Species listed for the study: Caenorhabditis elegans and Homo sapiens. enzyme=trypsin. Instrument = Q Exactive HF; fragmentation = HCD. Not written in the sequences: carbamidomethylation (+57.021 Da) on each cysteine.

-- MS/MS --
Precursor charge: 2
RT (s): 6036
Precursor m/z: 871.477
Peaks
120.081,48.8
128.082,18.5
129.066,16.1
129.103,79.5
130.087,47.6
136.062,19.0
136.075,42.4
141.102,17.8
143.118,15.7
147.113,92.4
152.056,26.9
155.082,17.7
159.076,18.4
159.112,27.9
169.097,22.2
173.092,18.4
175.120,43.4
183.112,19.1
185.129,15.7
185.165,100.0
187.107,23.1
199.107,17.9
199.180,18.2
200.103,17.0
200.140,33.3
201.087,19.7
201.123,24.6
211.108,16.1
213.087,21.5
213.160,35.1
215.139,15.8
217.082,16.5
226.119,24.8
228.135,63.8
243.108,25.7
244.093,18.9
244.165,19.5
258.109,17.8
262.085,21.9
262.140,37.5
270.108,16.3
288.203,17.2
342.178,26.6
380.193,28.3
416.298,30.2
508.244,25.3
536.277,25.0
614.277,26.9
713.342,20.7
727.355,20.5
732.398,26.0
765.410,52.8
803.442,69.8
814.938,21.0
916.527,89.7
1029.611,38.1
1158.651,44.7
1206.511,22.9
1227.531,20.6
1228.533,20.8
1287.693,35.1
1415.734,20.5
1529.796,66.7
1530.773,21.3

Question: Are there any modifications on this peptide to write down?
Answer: The answer is no.

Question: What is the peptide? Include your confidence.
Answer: LVGGGAEEIIANSDRIK, probability 0.99

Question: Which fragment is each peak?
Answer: 129.103: y1-H2O; 130.087: y1-NH3; 147.113: y1; 185.165: a2; 213.160: b2; 243.108: int. GGGA; 258.109: int. GAE; 416.298: y3; 713.342: b8; 732.398: y6; 765.410: y15++; 803.442: y7; 814.938: y16++; 916.527: y8; 1029.611: y9; 1158.651: y10; 1287.693: y11; 1415.734: y13; 1529.796: y15